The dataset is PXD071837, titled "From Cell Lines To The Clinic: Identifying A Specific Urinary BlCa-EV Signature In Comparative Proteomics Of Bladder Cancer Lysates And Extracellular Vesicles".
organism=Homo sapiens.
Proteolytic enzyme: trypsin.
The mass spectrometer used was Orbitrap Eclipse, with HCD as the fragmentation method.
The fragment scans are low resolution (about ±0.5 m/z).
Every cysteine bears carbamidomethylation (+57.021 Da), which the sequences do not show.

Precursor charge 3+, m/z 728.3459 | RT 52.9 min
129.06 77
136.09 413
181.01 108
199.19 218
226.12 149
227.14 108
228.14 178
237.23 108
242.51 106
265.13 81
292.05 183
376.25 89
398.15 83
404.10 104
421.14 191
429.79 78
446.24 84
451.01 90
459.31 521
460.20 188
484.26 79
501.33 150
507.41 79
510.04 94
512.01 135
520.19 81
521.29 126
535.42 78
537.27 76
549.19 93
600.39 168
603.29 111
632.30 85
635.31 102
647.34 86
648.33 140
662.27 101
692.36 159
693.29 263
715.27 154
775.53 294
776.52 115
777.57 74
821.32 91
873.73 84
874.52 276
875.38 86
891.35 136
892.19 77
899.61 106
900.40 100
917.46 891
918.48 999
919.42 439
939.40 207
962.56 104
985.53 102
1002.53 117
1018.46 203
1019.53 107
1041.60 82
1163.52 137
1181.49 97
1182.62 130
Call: ILQEYQVQYTPQGDSDNGK
Confidence: 0.99
Modified residues: none
Elemental formula: C94H143N25O35
Share of listed intensity explained: 40%
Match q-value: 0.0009
Species: Homo sapiens
Order not shown by the fragments: I1-E4, P11-Q12, S15-K19
Marked peaks:
129.06 77 y_1-H2O
136.09 413 imm. Y
181.01 108 ?
199.19 218 a_2
226.12 149 ?
227.14 108 ?
228.14 178 ?
237.23 108 ?
242.51 106 ?
265.13 81 ?
292.05 183 ?
376.25 89 ?
398.15 83 ?
404.10 104 ?
421.14 191 ?
429.79 78 ?
446.24 84 ?
451.01 90 ?
459.31 521 y_9++
460.20 188 ?
484.26 79 b_4
501.33 150 ?
507.41 79 ?
510.04 94 y_10++
512.01 135 ?
520.19 81 y_5
521.29 126 ?
535.42 78 ?
537.27 76 ?
549.19 93 ?
600.39 168 ?
603.29 111 ?
632.30 85 ?
635.31 102 y_6
647.34 86 b_5
648.33 140 ?
662.27 101 ?
692.36 159 y_7
693.29 263 ?
715.27 154 ?
775.53 294 b_6
776.52 115 b_6 isotope
777.57 74 ?
821.32 91 ?
873.73 84 ?
874.52 276 b_7
875.38 86 b_7 isotope
891.35 136 ?
892.19 77 ?
899.61 106 ?
900.40 100 ?
917.46 891 y_9
918.48 999 ?
919.42 439 ?
939.40 207 ?
962.56 104 ?
985.53 102 b_8-NH3
1002.53 117 b_8
1018.46 203 y_10
1019.53 107 y_10 isotope
1041.60 82 ?
1163.52 137 y_11-H2O
1181.49 97 y_11
1182.62 130 ?